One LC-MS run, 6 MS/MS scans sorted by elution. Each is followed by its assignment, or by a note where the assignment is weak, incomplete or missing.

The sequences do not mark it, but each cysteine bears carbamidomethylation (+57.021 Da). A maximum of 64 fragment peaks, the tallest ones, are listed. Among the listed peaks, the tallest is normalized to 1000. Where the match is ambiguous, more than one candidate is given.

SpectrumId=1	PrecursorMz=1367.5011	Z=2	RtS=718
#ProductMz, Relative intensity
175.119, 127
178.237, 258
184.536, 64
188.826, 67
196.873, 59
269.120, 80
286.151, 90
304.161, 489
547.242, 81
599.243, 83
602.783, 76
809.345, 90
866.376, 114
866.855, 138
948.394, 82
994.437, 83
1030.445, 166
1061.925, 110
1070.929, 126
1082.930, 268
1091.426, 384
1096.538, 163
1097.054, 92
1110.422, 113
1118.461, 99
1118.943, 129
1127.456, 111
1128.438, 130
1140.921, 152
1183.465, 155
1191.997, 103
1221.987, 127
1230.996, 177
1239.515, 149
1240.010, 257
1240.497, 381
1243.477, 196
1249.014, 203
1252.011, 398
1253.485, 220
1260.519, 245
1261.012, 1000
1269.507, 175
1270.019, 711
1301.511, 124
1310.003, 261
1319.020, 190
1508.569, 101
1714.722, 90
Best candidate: QLDHES[Phospho]DDADREDEERS[Phospho]QDER - 90%
Bond coverage: 5 of 20
Precursor neutral mass: 2732.988 Da
Order taken from the database: Q1-E12, E14-S17, Q18-D19
Annotated peaks:
ion	m/z
y(1)	175.119
y(2)-H2O	286.151
y(2)	304.161
y(4)	547.242
y(14)-H3PO4++	866.376
y(8)-H3PO4	1030.445
y(8)-H2O	1110.422
y(8)	1128.438
y(9)	1243.477
b(13)-H3PO4	1508.569

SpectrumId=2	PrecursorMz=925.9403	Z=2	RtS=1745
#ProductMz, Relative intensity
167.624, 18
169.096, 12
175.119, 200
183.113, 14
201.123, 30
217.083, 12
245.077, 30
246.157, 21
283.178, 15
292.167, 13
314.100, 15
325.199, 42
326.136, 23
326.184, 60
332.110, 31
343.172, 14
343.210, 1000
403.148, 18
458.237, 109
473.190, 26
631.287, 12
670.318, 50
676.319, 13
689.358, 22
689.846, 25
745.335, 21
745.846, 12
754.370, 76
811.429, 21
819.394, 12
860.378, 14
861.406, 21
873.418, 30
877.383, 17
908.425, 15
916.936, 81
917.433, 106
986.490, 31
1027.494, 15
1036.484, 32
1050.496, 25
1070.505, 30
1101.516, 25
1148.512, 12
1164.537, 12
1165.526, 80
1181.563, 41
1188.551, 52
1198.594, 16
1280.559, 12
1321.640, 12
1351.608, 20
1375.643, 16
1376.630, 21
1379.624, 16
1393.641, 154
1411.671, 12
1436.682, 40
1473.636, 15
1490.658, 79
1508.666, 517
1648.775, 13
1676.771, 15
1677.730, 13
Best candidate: EVDEYKNFRPDDPAR - 99%
Bond coverage: 7 of 14
Precursor neutral mass: 1849.866 Da
Order taken from the database: E1-D3, Y5-R9, P10-D11
Annotated peaks:
ion	m/z
PA internal	169.096
y(1)	175.119
a(2)	201.123
DE-CO internal	217.083
DE internal	245.077
y(2)	246.157
YK internal	292.167
y(3)-H2O	325.199
b(3)-H2O	326.136
y(3)-NH3	326.184
y(3)	343.210
y(4)	458.237
b(4)	473.190
y(6)	670.318
y(11)++	689.846
y(12)++	754.370
b(7)-H2O	860.378
prec-H2O++	916.936
prec-NH3++	917.433
y(9)-NH3	1070.505
b(9)-NH3	1164.537
b(9)	1181.563
y(10)-NH3	1198.594
b(11)-H2O	1375.643
b(11)	1393.641
b(12)-H2O	1490.658
b(12)	1508.666
a(14)	1648.775
b(14)	1676.771

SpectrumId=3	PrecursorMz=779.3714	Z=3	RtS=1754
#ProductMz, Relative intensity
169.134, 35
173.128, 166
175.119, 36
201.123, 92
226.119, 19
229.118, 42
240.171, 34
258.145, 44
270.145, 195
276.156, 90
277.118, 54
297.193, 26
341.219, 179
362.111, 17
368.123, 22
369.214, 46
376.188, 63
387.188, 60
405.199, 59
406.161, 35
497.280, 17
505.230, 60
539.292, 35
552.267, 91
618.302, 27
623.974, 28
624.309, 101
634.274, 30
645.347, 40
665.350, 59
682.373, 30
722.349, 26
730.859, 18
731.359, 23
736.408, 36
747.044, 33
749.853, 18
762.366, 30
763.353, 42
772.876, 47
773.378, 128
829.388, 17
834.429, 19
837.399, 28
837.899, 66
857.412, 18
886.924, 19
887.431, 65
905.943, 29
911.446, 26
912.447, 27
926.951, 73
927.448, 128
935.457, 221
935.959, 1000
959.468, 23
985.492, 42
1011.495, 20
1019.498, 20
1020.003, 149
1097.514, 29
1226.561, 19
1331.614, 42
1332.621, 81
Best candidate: TVS[Phospho]VPVEGRPHGEHEYHLGR - 98%
Bond coverage: 11 of 19
Precursor neutral mass: 2335.092 Da
Order taken from the database: T1-V2, G8-R9, P10-H11, G12-E13, H14-E15, Y16-G19
Annotated peaks:
ion	m/z
a(2)	173.128
y(1)	175.119
b(2)	201.123
b(3)-H3PO4	270.145
b(3)	368.123
b(4)-H3PO4	369.214
PVEGR internal	539.292
y(5)	645.347
y(13)++	772.876
y(14)++	837.399
y(15)++	886.924
y(7)	911.446
y(7) iso1	912.447
y(16)-NH3++	926.951
y(16)-NH3++ iso1	927.448
y(16)++	935.457
y(18)-H3PO4++	1019.498
y(9)	1097.514
y(11)	1331.614

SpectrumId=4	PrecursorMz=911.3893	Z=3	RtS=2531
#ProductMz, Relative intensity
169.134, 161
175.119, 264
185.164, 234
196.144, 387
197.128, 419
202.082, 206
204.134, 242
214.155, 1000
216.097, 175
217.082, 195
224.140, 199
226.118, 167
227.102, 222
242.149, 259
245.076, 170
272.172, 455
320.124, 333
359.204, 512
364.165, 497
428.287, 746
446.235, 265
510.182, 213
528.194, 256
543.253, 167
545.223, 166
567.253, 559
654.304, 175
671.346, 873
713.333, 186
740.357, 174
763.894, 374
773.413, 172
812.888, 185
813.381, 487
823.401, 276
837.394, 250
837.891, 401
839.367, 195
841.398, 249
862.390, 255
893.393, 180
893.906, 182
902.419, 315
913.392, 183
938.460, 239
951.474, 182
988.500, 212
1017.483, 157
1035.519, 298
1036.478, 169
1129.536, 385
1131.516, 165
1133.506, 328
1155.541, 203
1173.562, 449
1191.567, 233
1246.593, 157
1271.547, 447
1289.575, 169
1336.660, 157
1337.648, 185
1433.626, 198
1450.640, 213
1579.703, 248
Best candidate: QAEDTISNASSQLSS[Phospho]PPTS[Phospho]PQSSPR - 45%; QAEDTISNASSQLS[Phospho]SPPTS[Phospho]PQSSPR - 30%; anything else - 25%
Precursor neutral mass: 2731.146 Da
Annotated peaks (first sequence):
ion	m/z
y(1)	175.119
y(2)	272.172
y(3)	359.204
y(4)	446.235
b(5)-NH3	528.194
b(5)	545.223
y(10)++	567.253
y(6)	671.346
b(9)-NH3	913.392
y(9)-H3PO4	938.460
y(10)-H3PO4	1035.519
y(10)	1133.506

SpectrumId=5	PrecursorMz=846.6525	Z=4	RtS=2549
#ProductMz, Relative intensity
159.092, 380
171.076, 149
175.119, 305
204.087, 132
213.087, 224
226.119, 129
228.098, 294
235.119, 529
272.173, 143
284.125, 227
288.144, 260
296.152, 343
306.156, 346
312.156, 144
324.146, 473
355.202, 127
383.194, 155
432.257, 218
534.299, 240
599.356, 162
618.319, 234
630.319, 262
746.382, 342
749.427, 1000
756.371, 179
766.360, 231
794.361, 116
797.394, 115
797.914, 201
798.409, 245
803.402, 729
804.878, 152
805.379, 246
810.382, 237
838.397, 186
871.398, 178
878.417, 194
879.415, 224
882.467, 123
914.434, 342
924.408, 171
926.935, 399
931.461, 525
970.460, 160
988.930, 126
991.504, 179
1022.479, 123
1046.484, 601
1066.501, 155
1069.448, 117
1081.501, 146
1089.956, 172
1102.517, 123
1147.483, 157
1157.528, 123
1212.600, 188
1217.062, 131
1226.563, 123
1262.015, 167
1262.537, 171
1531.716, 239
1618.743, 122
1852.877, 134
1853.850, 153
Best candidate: APHWTSASLTEAAAHPHSPEMKDQGGAGEGLSR - 90%
Bond coverage: 15 of 32
Precursor neutral mass: 3382.581 Da
Order taken from the database: A1-H3, W4-S8, T10-A12, A13-H15, P19-K22, G26-A27, G28-E29, G30-S32
Annotated peaks:
ion	m/z
Imm-W	159.092
y(1)	175.119
PH internal	235.119
b(3)-H2O	288.144
HW-CO internal	296.152
b(3)	306.156
HW internal	324.146
y(4)	432.257
y(6)	618.319
y(8)	746.382
b(15)++	766.360
y(9)	803.402
b(8)	838.397
y(17)++	878.417
y(10)-NH3	914.434
b(18)++	926.935
y(10)	931.461
y(20)-NH3++	1022.479
y(11)	1046.484
y(21)++	1066.501
y(23)-H2O++	1157.528
y(24)++	1217.062
b(15)	1531.716
y(16)	1618.743
b(18)	1852.877

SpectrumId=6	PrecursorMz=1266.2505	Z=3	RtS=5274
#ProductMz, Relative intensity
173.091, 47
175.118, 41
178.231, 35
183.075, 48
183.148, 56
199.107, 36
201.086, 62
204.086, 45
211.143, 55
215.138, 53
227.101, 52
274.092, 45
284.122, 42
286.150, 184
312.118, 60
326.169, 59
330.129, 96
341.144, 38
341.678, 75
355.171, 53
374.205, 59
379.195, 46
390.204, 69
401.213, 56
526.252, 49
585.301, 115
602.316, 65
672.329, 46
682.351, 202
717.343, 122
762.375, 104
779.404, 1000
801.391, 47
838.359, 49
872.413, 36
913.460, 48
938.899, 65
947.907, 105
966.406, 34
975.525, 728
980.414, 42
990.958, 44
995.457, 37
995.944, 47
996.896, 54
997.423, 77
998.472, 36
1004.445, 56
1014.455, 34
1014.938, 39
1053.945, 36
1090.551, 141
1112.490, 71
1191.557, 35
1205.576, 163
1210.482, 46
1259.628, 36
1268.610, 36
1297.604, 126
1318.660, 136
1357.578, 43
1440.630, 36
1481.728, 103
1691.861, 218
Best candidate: RES[Phospho]KEQQEDSSATSFSDLPLYLDDPVPPPSPER - 98%
Bond coverage: 15 of 32
Precursor neutral mass: 3795.730 Da
Order taken from the database: R1-E2, S3-Q7, E8-D9, S10-D17, P19-L20, P25-V26, P29-S30, P31-E32
Annotated peaks:
ion	m/z
AT internal	173.091
y(1)	175.118
LP-CO internal	183.148
PE-CO internal	199.107
LP internal	211.143
PE internal	227.101
b(2)	286.150
DLP internal	326.169
y(6)++	341.678
b(3)-H3PO4	355.171
PLY internal	374.205
PPPS internal	379.195
y(7)++	390.204
y(3)	401.213
y(5)	585.301
PLYLD internal	602.316
y(6)	682.351
PLYLDD internal	717.343
y(7)-NH3	762.375
y(7)	779.404
b(17)-H3PO4++	947.907
b(7)	966.406
y(9)	975.525
b(17)++	996.896
b(18)-H3PO4++	1004.445
y(10)	1090.551
b(9)-H3PO4	1112.490
y(11)	1205.576
b(9)	1210.482
y(12)	1318.660
b(12)-H3PO4	1357.578
y(13)	1481.728
y(15)	1691.861

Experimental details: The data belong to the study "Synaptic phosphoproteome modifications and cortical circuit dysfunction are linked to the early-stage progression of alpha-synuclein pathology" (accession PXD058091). The origin of the sample is Mus musculus. Sample details: strain: C57; material: sensorimotor cortex homogenate; treatment: alpha-synuclein preformed fibrils; time: 3 months post-injection; extract: phosphopeptide enrichment (PolyMAC). Proteolysis: trypsin. Instrument: Orbitrap Fusion Lumos (fragmentation by HCD).